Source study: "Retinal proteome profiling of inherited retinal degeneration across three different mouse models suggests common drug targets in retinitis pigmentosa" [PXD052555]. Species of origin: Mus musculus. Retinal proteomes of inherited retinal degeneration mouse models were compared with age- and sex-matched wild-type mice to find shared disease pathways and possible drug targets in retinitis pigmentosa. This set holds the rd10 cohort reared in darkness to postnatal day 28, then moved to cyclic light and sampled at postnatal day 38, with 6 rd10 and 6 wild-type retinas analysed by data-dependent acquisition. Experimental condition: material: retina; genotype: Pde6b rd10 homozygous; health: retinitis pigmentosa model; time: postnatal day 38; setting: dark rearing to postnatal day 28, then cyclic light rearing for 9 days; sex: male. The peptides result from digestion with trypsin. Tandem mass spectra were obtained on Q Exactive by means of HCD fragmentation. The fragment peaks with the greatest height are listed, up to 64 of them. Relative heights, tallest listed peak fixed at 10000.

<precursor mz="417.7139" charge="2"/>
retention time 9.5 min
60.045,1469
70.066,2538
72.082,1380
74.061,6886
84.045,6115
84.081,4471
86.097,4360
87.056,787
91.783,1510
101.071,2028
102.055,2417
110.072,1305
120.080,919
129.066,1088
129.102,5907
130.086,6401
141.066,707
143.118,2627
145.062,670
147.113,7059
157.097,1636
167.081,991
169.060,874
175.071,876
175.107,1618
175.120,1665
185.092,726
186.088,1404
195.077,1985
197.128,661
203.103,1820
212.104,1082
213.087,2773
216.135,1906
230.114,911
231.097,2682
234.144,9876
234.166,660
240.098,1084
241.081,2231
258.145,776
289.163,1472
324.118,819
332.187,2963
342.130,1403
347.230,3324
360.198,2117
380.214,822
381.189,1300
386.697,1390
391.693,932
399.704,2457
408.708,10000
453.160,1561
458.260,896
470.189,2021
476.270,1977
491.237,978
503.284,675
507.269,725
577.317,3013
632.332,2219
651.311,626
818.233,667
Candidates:
1. QETEISK (99%)
Chemical formula: C34H59N9O15
Calculated monoisotopic mass: 833.4131 Da
Precursor mass error: +0.2 ppm
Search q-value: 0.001
Observed mass: 833.413 Da
Fragment matches: 147.113 y(1), 234.144 y(2), 347.230 y(3), 476.270 y(4), 577.317 y(5), 289.163 y(5)++, 129.102 y(1)-H2O, 130.086 y(1)-NH3, 216.135 y(2)-H2O, 458.260 y(4)-H2O, 240.098 b(2)-H2O, 241.081 b(2)-NH3, 342.130 b(3)-NH3, 470.189 b(4)-H2O, 101.071 a(1), 230.114 a(2), 408.708 p-H2O++, 203.103 internal ET-CO, 213.087 internal ET-H2O, 231.097 internal ET, 60.045 immonium S, 74.061 immonium T, 84.045 immonium E-H2O, 84.081 immonium K-NH3, 86.097 immonium L/I, 102.055 immonium E